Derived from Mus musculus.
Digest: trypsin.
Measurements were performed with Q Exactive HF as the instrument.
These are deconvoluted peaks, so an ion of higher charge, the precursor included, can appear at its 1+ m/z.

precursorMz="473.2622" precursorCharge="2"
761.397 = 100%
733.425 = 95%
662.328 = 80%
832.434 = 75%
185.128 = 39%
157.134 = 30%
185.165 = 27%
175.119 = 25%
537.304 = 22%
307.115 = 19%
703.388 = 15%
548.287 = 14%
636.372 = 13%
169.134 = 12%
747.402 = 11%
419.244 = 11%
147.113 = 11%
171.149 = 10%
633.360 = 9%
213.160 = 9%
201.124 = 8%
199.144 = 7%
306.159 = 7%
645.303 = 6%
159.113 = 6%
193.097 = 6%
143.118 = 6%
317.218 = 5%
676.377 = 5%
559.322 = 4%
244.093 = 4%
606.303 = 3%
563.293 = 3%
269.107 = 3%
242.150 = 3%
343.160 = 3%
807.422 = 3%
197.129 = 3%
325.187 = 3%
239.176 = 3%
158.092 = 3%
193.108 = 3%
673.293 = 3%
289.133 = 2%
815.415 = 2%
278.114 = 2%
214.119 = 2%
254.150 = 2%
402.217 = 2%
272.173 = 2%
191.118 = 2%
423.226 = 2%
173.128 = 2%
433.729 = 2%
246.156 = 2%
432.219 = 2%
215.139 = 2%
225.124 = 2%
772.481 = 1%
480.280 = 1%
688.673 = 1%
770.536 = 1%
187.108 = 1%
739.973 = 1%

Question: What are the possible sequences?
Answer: IAVNELMR (99%)

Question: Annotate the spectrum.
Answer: y1 (175.119), y2 (306.159), y3 (419.244), y4 (548.287), y5 (662.328), y6 (761.397), y7 (832.434), b2 (185.128), y1-NH3 (158.092), y2-NH3 (289.133), y3-NH3 (402.217), y5-NH3 (645.303), y7-NH3 (815.415), a2 (157.134), internal VN (214.119), internal NE (244.093), internal VNE (343.160)

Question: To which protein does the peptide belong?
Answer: UDP-glucose:glycoprotein glucosyltransferase 1 (Uggt2, E9Q4X2), residues 340 to 347.

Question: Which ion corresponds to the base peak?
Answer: The identity of the m/z 761.397 peak is y6: the last 6 residues (VNELMR), charge 1+.

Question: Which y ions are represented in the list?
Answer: y1, y2, y3, y4, y5, y6 and y7.

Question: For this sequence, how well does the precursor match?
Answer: Expected m/z 473.2629; deviation -1.6 ppm.